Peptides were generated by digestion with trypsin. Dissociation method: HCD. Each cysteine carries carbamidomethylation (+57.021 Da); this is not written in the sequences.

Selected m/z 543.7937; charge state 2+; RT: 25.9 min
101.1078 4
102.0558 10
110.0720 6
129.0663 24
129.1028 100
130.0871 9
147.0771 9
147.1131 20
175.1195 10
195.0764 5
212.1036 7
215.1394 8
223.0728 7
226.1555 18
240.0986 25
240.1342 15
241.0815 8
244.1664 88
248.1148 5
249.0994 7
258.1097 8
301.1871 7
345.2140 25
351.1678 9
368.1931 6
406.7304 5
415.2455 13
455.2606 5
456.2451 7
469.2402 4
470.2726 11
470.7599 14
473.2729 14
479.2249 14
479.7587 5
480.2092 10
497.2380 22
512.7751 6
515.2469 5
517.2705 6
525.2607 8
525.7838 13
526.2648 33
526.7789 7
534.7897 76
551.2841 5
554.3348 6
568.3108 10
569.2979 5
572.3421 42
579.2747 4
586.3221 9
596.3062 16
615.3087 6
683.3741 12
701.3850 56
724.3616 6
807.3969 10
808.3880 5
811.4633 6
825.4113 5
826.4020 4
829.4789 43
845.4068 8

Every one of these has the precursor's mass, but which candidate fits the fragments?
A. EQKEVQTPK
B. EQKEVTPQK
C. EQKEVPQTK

Option A, EQKEVQTPK. Matched b and y ions: 10 for A, 8 for B and 8 for C.

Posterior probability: 99%
Annotated peaks:
101.11 immonium K
102.06 a1
129.10 y1-H2O
130.09 y1-NH3
147.11 y1
226.16 y2-H2O
240.10 b2-H2O
241.08 b2-NH3
244.17 y2
258.11 b2
345.21 y3
368.19 b3-H2O
406.73 y7-NH3²⁺
415.25 y7²⁺
455.26 y4-H2O
456.25 y4-NH3
470.27 y8-H2O²⁺
470.76 y8-NH3²⁺
473.27 y4
497.24 b4-H2O
515.25 b4
534.79 precursor-H2O²⁺
554.33 y5-H2O
572.34 y5
596.31 b5-H2O
683.37 y6-H2O
701.39 y6
724.36 b6-H2O
811.46 y7-H2O
825.41 b7-H2O
826.40 b7-NH3
829.48 y7